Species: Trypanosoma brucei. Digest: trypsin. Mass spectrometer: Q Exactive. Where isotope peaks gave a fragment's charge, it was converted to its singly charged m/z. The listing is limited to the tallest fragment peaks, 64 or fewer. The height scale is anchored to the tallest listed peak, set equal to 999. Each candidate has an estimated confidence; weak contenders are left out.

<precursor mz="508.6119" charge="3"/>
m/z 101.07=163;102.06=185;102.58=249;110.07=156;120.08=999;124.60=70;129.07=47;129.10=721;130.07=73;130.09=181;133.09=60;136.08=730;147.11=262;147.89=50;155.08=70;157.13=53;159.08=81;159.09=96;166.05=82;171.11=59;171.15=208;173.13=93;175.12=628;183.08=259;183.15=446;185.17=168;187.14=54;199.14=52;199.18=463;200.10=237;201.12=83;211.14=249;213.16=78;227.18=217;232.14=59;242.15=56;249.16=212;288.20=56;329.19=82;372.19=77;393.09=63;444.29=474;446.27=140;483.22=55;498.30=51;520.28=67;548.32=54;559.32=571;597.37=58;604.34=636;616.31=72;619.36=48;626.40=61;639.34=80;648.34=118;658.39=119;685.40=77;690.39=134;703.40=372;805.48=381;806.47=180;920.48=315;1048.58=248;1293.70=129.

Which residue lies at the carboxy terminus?
Arginine, R.

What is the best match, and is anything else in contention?
AQYLKDFVDGLVR, 99%

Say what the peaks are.
175.12 y1; 444.29 y4; 559.32 y5; 658.39 y6; 920.48 y8; 1048.58 y9; 200.10 b2; 604.34 b5; 183.08 b2-NH3; 171.11 int(GL); 185.17 int(LV-CO); 213.16 int(LV); 520.28 int(YLKD); 101.07 immonium Q; 120.08 immonium F; 136.08 immonium Y